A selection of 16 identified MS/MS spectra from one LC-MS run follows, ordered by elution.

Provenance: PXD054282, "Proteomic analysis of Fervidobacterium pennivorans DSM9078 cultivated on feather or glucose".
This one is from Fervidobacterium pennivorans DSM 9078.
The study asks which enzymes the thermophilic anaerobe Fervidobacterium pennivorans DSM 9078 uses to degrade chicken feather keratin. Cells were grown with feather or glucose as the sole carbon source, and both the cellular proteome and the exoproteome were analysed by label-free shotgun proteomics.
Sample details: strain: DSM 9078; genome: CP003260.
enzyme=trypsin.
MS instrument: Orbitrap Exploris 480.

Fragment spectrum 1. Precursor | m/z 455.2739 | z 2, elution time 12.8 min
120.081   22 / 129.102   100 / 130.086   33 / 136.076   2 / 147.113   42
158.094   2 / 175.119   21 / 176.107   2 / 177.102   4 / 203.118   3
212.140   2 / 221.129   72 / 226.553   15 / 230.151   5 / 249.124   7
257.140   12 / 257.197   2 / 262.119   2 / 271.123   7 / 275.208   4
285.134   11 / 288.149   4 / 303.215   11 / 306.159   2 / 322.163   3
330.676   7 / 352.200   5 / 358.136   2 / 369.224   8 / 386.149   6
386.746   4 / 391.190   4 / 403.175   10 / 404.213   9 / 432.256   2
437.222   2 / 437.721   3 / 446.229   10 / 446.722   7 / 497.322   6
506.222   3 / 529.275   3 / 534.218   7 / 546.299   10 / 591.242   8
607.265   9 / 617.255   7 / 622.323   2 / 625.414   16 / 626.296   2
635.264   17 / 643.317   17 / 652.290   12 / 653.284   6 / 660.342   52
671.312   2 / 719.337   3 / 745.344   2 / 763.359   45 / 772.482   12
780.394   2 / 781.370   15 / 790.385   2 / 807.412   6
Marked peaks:
120.081 immonium F
158.094 y1-NH3
175.119 y1
257.140 a2
285.134 b2
352.200 y3-NH3
369.224 y3
386.746 y6²⁺
497.322 y4
625.414 y5
772.482 y6
Top hit: HFKKPPR
Conf.: 0.99
Chemical formula: C43H68N14O8 | Matched intensity: 16% | Bond coverage: 5 of 6 | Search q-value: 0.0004
Further peaks fit a co-eluting peptide: MRDMTKK (2+), giving y1 147.113, y2 275.208, b2 288.149, b3 403.175, b4 534.218, y5 622.323, b5 635.264, b6 763.359

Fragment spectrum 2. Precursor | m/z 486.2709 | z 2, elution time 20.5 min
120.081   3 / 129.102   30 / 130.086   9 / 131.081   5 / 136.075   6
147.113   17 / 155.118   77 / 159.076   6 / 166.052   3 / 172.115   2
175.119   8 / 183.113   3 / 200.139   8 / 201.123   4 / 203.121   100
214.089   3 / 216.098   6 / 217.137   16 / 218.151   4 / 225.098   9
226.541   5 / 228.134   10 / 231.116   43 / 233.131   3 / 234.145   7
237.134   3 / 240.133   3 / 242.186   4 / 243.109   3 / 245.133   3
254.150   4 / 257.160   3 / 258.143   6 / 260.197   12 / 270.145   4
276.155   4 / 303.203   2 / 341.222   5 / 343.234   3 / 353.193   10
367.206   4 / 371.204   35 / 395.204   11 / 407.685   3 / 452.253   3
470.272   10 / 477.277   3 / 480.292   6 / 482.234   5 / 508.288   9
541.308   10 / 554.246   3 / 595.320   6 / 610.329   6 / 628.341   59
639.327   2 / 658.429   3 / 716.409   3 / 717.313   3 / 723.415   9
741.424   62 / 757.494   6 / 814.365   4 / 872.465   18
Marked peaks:
129.102 y1-H2O
130.086 y1-NH3
131.081 int(SA-CO)
147.113 y1
159.076 int(SA)
183.113 int(IS-H2O)
201.123 int(IS)
203.121 a2
217.137 int(MI-CO)
225.098 int(HS)
231.116 b2
234.145 y2
237.134 int(VH)
240.133 int(SAV-H2O)
245.133 int(MI)
258.143 int(SAV)
353.193 y3-H2O
371.204 y3
395.204 int(SAVH)
470.272 y4
541.308 y5
610.329 y6-H2O
628.341 y6
723.415 y7-H2O
741.424 y7
872.465 y8
Top hit: VMISAVHSK
Conf.: 0.99
Chemical formula: C42H74N12O12S | Matched intensity: 67% | Bond coverage: 8 of 8 | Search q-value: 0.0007

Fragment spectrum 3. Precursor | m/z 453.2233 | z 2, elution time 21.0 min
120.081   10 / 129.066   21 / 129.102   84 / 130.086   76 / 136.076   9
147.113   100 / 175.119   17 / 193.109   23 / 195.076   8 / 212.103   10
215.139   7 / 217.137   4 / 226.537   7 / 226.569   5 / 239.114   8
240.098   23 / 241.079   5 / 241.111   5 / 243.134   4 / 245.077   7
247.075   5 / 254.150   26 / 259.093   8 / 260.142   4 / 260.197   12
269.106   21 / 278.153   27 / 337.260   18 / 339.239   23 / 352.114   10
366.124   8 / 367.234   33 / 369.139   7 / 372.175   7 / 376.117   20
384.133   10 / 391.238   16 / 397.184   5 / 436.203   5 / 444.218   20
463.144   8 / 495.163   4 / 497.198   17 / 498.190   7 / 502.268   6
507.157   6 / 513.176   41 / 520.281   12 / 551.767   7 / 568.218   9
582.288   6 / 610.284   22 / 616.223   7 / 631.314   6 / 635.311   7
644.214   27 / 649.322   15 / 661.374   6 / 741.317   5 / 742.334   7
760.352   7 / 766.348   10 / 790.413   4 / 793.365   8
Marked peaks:
129.102 y1-H2O
130.086 y1-NH3
147.113 y1
239.114 b2-H2O
240.098 b2-NH3
260.142 y2-H2O
278.153 y2
369.139 b3-NH3
372.175 int(EEL)
391.238 y3
444.218 prec-H2O²⁺
497.198 b4-H2O
502.268 y4-H2O
520.281 y4
610.284 b5-H2O
631.314 y5-H2O
649.322 y5
741.317 b6-H2O
760.352 y6-NH3
Top hit: QQEELMK
Conf.: 0.99
Chemical formula: C37H64N10O14S | Matched intensity: 48% | Bond coverage: 5 of 6 | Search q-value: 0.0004
Further peaks fit a co-eluting peptide: HMDEMIK (2+), giving y2 260.197, b2 269.106, b3 384.133, b4 513.176, y5 635.311, b5 644.214, y6 766.348

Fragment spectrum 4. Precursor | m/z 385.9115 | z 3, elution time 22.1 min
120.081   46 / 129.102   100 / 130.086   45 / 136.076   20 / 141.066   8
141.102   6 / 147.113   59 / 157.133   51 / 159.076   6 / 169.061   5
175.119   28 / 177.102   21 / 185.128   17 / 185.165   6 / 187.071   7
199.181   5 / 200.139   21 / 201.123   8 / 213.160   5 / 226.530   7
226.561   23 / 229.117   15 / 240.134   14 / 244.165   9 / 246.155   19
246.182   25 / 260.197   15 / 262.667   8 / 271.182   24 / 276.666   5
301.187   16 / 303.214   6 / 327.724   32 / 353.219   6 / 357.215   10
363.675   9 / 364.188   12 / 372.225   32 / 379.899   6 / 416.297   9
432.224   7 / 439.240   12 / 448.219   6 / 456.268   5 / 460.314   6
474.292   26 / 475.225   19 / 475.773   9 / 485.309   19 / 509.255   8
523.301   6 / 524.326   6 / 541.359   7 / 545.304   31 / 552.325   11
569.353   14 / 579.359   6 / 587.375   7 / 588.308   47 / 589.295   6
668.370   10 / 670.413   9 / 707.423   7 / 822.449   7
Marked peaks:
129.102 y1-H2O
130.086 y1-NH3
147.113 y1
246.182 y2
276.666 b5-NH3²⁺
357.215 y3-H2O
439.240 b4-NH3
456.268 b4
474.292 y4
541.359 a5
552.325 b5-NH3
569.353 b5
587.375 y5
Top hit: KRGNLIVEVK
Conf.: 0.99
Chemical formula: C51H94N16O14 | Matched intensity: 31% | Bond coverage: 5 of 9 | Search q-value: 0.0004

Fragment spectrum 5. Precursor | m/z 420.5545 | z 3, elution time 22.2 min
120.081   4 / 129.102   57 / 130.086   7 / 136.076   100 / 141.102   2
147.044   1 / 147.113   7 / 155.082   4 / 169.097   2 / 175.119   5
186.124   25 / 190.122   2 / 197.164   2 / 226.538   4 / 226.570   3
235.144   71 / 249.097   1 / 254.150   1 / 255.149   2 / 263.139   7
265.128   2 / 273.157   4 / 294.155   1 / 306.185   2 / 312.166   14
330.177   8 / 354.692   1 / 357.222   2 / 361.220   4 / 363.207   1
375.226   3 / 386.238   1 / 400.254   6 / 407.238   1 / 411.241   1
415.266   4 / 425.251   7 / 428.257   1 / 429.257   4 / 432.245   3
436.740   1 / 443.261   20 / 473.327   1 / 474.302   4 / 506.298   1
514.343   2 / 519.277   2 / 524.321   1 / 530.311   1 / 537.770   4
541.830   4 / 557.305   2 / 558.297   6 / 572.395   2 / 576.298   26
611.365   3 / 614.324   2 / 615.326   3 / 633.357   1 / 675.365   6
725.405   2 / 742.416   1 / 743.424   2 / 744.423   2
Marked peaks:
120.081 immonium F
169.097 b2-NH3
175.119 y1
186.124 b2
255.149 b3-H2O
273.157 b3
306.185 y5²⁺
354.692 y6-NH3²⁺
361.220 y3
363.207 y6²⁺
436.740 y7²⁺
474.302 y4
537.770 y9²⁺
611.365 y5
725.405 y6
Top hit: GKSDFNHLSVR
Conf.: 0.90
Chemical formula: C54H86N18O17 | Matched intensity: 14% | Bond coverage: 8 of 10 | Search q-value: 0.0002

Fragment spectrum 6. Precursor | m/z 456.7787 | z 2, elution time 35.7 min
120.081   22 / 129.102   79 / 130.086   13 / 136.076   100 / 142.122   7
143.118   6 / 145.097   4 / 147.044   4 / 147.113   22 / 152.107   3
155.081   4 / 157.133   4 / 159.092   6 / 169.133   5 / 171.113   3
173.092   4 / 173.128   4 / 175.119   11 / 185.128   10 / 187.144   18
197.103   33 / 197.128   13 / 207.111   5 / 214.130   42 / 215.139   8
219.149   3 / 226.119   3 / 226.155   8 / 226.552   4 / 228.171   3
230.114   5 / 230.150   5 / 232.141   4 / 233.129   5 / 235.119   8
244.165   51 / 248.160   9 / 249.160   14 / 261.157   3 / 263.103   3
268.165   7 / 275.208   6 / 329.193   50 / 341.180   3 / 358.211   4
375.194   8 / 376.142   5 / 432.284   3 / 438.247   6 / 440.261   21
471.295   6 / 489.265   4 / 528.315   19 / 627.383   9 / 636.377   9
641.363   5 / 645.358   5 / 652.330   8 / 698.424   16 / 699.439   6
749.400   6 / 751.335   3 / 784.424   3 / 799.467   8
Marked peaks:
129.102 y1-H2O
130.086 y1-NH3
147.113 y1
187.144 a2
197.128 b2-H2O
215.139 b2
268.165 b3-H2O
471.295 y5
528.315 y6
627.383 y7
698.424 y8
799.467 y9
Top hit: LTAVGPGGLK
Conf.: 0.99
Chemical formula: C41H73N11O12 | Matched intensity: 28% | Bond coverage: 6 of 9 | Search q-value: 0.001

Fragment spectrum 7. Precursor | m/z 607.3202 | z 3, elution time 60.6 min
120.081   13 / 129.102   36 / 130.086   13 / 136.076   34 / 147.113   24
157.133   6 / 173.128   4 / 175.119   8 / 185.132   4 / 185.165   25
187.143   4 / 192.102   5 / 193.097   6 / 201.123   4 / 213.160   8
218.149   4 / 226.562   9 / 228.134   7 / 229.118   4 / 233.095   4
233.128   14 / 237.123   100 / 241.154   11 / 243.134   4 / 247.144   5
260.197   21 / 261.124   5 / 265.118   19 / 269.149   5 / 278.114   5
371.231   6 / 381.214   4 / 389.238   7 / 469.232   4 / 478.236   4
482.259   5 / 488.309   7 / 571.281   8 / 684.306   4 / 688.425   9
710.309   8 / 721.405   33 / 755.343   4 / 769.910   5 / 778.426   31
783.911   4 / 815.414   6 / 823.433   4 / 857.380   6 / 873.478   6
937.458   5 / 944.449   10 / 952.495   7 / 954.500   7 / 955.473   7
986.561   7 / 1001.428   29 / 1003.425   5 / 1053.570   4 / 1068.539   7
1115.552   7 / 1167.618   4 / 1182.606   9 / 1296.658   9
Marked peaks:
129.102 y1-H2O
130.086 y1-NH3
136.076 immonium Y
147.113 y1
173.128 int(LS-CO)
185.165 int(IV-CO)
201.123 int(LS)
213.160 int(IV)
229.118 int(VE)
237.123 a2
243.134 int(EL)
260.197 y2
265.118 b2
278.114 int(YN)
371.231 y3-H2O
389.238 y3
488.309 y4
688.425 y6
721.405 y13²⁺
769.910 y14-NH3²⁺
778.426 y14²⁺
Top hit: TYNPNRSDALSIVELK
Conf.: 0.90
Chemical formula: C79H130N22O27 | Matched intensity: 58% | Bond coverage: 7 of 15 | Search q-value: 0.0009

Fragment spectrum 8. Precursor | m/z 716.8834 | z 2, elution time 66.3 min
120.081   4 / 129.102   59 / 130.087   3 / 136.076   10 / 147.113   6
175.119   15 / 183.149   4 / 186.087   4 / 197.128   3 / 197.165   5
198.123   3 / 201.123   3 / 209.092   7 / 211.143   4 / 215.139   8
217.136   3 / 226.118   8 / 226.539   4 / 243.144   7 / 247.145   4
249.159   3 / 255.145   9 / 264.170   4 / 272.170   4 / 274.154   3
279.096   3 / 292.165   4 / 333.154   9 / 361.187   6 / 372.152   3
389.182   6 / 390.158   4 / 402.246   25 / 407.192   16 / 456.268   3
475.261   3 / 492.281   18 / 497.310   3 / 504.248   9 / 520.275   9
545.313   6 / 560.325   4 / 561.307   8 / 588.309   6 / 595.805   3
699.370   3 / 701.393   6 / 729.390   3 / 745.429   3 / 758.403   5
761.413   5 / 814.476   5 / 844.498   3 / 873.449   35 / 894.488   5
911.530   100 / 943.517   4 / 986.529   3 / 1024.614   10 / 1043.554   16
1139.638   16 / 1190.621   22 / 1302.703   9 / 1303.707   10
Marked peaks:
120.081 immonium F
175.119 y1
226.118 b2-NH3
243.144 b2
560.325 b5
873.449 y7
986.529 y8
1043.554 y9
1190.621 y10
Top hit: NKFGIPIEMVER
Conf.: 0.90
Chemical formula: C64H105N17O18S | Matched intensity: 19% | Bond coverage: 5 of 11 | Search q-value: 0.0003

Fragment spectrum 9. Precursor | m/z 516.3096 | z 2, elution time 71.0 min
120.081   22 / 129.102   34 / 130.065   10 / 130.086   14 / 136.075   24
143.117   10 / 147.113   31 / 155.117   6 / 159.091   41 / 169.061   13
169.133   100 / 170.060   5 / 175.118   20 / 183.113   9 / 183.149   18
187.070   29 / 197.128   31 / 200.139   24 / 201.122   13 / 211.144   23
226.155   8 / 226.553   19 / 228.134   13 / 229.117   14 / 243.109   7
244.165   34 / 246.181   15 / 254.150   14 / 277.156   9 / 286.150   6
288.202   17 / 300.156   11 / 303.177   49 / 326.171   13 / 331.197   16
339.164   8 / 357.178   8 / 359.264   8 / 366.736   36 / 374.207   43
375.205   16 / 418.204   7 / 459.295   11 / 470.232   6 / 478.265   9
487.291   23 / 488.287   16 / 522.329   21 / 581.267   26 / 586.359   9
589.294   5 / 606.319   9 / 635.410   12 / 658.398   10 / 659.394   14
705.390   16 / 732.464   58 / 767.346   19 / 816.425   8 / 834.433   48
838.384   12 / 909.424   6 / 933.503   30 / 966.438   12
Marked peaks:
129.102 y1-H2O
130.086 y1-NH3
136.075 immonium Y
147.113 y1
169.061 b2-H2O
187.070 b2
246.181 y2
300.156 b3
359.264 y3
366.736 y6²⁺
374.207 int(PLY)
487.291 int(IPLY)
522.329 y4
586.359 int(PLYIV)
635.410 y5
732.464 y6
Top hit: EGIPLYIVK
Conf.: 0.99
Chemical formula: C50H82N10O13 | Matched intensity: 31% | Bond coverage: 7 of 8 | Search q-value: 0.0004

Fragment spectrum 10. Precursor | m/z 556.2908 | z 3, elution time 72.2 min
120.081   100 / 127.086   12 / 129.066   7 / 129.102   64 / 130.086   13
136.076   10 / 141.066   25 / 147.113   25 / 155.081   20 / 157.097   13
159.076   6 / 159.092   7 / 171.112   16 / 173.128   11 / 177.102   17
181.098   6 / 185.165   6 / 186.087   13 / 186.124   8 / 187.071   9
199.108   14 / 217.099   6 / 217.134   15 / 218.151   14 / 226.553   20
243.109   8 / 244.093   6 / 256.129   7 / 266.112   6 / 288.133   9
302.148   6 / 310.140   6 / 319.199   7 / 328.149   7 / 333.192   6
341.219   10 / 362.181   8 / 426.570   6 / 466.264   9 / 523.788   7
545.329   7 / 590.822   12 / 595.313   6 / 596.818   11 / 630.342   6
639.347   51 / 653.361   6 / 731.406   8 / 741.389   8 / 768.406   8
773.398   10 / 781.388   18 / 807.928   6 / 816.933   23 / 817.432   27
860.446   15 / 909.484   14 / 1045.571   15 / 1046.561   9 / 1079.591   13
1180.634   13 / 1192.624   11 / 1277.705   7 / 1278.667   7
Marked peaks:
120.081 immonium F
129.066 int(GA)
129.102 y1-H2O
130.086 y1-NH3
141.066 int(TG-H2O)
147.113 y1
159.076 int(TG)
159.092 immonium W
171.112 int(GL)
181.098 int(PT-H2O)
186.087 b3
199.108 int(PT)
218.151 y2
243.109 b4
256.129 int(PTG)
302.148 int(GFP)
319.199 y3
466.264 y4
590.822 y10²⁺
595.313 y5
630.342 y11-H2O²⁺
639.347 y11²⁺
741.389 y13²⁺
768.406 y14-NH3²⁺
781.388 y6
909.484 y7
1079.591 y9
1180.634 y10
1277.705 y11
Top hit: GGAGFPTGLKWEFTAK
Conf.: 0.99
Chemical formula: C79H115N19O21 | Matched intensity: 58% | Bond coverage: 12 of 15 | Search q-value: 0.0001

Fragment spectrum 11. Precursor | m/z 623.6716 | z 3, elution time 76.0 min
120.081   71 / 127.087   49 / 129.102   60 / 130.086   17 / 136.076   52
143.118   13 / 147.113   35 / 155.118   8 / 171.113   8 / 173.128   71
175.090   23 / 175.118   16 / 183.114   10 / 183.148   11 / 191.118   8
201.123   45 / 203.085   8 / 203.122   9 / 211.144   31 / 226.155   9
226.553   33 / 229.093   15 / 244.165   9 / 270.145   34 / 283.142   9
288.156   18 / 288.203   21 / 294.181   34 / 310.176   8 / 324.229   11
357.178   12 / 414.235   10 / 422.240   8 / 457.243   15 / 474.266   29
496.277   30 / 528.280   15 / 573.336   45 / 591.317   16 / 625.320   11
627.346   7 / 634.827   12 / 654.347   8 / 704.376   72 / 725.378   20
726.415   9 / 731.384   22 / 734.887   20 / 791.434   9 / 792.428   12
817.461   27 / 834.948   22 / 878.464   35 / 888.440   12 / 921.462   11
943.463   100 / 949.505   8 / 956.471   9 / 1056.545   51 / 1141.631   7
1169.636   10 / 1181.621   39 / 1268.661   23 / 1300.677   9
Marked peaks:
120.081 immonium F
129.102 y1-H2O
130.086 y1-NH3
136.076 immonium Y
143.118 int(VA-CO)
147.113 y1
171.113 int(VA)
173.128 a2
183.114 b2-H2O
201.123 b2
226.155 int(PK)
270.145 b3-H2O
288.156 b3
294.181 y2
457.243 y3
528.280 y4
591.317 y10²⁺
627.346 y5
634.827 y11²⁺
654.347 int(PKDDVV)
726.415 y6
734.887 y13²⁺
791.434 y14²⁺
834.948 y15²⁺
878.464 y16²⁺
956.471 y8
1181.621 y10
1268.661 y11
Top hit: ISSISLSPKDDVVAYFK
Conf.: 0.99
Chemical formula: C86H137N19O27 | Matched intensity: 48% | Bond coverage: 13 of 16 | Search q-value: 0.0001

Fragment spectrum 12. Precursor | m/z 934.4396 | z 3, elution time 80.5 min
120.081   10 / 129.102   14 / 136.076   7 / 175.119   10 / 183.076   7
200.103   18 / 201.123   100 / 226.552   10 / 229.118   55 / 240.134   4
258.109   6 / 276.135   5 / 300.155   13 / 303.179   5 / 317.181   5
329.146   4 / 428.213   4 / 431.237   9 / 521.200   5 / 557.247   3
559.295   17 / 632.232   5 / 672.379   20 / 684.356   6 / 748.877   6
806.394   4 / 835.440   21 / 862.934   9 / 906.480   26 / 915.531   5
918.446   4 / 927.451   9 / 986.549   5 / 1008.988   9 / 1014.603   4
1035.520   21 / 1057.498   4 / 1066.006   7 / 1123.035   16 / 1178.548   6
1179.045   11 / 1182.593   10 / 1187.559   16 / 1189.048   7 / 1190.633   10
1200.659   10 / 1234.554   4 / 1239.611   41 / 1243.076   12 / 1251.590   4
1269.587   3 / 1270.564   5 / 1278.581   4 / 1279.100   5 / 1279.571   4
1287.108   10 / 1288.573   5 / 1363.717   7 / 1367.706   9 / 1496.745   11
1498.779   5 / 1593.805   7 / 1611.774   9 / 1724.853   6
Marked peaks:
120.081 immonium F
136.076 immonium Y
175.119 y1
200.103 int(AQ)
201.123 a2
229.118 b2
258.109 int(QE)
300.155 b3
303.179 y2
329.146 int(AQE)
428.213 b4
431.237 y3
521.200 int(ENNY)
559.295 y4
672.379 y5
684.356 y11²⁺
748.877 y12²⁺
806.394 y13²⁺
835.440 y6
862.934 y14²⁺
906.480 y7
918.446 y15-H2O²⁺
927.451 y15²⁺
1008.988 y16²⁺
1035.520 y8
1057.498 y17-NH3²⁺
1066.006 y17²⁺
1123.035 y18²⁺
1178.548 y19-H2O²⁺
1179.045 y19-NH3²⁺
1182.593 y9
1187.559 y19²⁺
1239.611 y10
1243.076 y20-NH3²⁺
1251.590 y20²⁺
1278.581 y21-NH3²⁺
1287.108 y21²⁺
1367.706 y11
1496.745 y12
1611.774 y13
1724.853 y14
Top hit: DIAQENNYELDEKGFEAYLQQQR
Conf.: 0.99
Chemical formula: C121H181N33O44 | Matched intensity: 80% | Bond coverage: 21 of 22 | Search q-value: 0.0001
Further peaks fit a co-eluting peptide: FQTEYGEVEITVNAIR (2+), giving b2 276.135, y8 915.531, y11 1200.659, y12 1363.717, y14 1593.805

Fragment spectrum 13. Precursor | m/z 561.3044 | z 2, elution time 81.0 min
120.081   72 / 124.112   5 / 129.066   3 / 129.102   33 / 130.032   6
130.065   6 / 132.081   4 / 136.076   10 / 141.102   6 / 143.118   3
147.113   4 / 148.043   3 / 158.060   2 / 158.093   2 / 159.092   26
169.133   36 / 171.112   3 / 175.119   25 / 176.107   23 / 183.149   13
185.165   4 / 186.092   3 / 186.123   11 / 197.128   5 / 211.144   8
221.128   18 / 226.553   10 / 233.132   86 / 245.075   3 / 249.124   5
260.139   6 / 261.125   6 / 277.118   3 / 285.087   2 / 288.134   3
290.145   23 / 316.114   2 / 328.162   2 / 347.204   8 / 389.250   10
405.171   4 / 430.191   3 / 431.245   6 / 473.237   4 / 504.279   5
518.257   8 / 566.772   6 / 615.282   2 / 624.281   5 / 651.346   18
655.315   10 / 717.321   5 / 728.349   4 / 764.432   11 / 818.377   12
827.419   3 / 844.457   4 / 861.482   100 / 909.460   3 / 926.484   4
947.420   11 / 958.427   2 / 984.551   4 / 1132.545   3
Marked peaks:
120.081 immonium F
158.093 y1-NH3
175.119 y1
183.149 int(IP-CO)
197.128 b2-CH4SO
211.144 int(IP)
233.132 a2
261.125 b2
389.250 y3
431.245 y7²⁺
473.237 int(PLFD)
504.279 y4
651.346 y5
764.432 y6
844.457 y7-NH3
861.482 y7
Top hit: M(ox)IPLFDLTR
Conf.: 0.99
Chemical formula: C51H84N12O14S | Matched intensity: 50% | Bond coverage: 6 of 8 | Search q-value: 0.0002

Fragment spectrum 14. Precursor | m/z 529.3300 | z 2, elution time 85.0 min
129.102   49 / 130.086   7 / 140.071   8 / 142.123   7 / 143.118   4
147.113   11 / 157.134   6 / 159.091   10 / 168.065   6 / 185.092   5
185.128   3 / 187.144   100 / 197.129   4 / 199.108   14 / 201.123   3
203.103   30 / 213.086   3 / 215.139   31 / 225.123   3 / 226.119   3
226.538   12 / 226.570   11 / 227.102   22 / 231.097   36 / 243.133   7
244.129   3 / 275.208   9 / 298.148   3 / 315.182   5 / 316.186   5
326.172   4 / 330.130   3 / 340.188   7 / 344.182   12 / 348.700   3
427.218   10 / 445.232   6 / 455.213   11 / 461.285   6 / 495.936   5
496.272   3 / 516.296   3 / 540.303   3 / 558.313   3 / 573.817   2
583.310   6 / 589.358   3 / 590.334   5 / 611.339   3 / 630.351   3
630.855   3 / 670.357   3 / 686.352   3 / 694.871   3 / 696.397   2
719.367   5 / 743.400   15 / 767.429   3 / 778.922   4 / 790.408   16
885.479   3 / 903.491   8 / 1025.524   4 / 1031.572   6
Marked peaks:
129.102 y1-H2O
130.086 y1-NH3
147.113 y1
215.139 a2
225.123 b2-H2O
243.133 b2
589.358 y5
Top hit: EILIEILSK
Conf.: 0.90
Chemical formula: C49H88N10O15 | Matched intensity: 19% | Bond coverage: 3 of 8 | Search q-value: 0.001

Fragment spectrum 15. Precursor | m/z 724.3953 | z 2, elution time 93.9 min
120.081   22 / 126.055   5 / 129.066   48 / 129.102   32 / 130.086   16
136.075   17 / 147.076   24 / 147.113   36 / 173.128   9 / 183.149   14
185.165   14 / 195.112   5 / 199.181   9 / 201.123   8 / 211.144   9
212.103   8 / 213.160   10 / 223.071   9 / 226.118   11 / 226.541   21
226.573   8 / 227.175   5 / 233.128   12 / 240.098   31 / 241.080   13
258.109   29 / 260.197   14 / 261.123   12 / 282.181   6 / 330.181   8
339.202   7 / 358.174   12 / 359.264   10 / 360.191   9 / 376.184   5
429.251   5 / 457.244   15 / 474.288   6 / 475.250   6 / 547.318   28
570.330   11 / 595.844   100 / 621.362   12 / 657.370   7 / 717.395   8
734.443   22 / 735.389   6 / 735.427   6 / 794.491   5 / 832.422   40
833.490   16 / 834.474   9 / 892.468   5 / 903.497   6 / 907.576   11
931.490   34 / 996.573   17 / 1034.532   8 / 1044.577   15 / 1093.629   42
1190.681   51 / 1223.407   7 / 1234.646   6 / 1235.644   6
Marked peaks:
120.081 immonium F
129.102 y1-H2O
130.086 y1-NH3
136.075 immonium Y
147.113 y1
185.165 int(VL-CO)
195.112 int(PP)
213.160 int(VL)
226.118 int(QP)
233.128 int(PY-CO)
240.098 b2-H2O
241.080 b2-NH3
258.109 b2
260.197 y2
261.123 int(PY)
358.174 int(PPY)
359.264 y3
360.191 int(PYV)
376.184 int(LFD)
457.244 int(PPYV)
474.288 y4
547.318 y9²⁺
570.330 int(PPYVL)
595.844 y10²⁺
621.362 y5
717.395 int(PPYVLF)
734.443 y6
996.573 y8
1093.629 y9
1190.681 y10
Top hit: EQPPYVLFDVIK
Conf.: 0.99
Chemical formula: C70H106N14O19 | Matched intensity: 61% | Bond coverage: 9 of 11 | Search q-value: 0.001

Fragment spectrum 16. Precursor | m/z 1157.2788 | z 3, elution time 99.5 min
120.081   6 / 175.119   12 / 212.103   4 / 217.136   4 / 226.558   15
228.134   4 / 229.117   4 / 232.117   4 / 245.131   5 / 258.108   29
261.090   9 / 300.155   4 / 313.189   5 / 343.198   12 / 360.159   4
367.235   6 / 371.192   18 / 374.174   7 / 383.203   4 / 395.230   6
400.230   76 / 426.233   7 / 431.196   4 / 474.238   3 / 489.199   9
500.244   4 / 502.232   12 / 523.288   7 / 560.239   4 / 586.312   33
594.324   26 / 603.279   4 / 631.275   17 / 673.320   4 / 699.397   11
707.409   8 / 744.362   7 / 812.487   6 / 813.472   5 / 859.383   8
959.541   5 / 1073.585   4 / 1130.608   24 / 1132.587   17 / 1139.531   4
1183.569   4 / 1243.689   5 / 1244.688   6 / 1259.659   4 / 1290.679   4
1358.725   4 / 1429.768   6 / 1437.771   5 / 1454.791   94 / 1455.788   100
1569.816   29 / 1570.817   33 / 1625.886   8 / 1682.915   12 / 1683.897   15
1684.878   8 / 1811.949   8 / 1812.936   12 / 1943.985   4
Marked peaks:
367.235 a4
395.230 b4
523.288 b5
594.324 b6
707.409 b7
1259.659 y12
1429.768 y14
1569.816 b30²⁺
1625.886 y16
Top hit: (pyro)-QVAIQALIAGDIDYIYNPVGLTAGEAEQLKGQK
Conf.: 0.90
Chemical formula: C156H249N39O50 | Matched intensity: 12% | Bond coverage: 8 of 32 | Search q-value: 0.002
Further peaks fit a co-eluting peptide: AADLMELDPNIGNFLLWPQR (2+), giving y1 175.119, b3 258.108, b4 371.192, y3 400.230, b5 502.232, y4 586.312, b6 631.275, y5 699.397, b7 744.362, b8 859.383, y7 959.541, y8 1073.585, y9 1130.608, b11 1183.569, y10 1243.689, y12 1454.791, y15 1811.949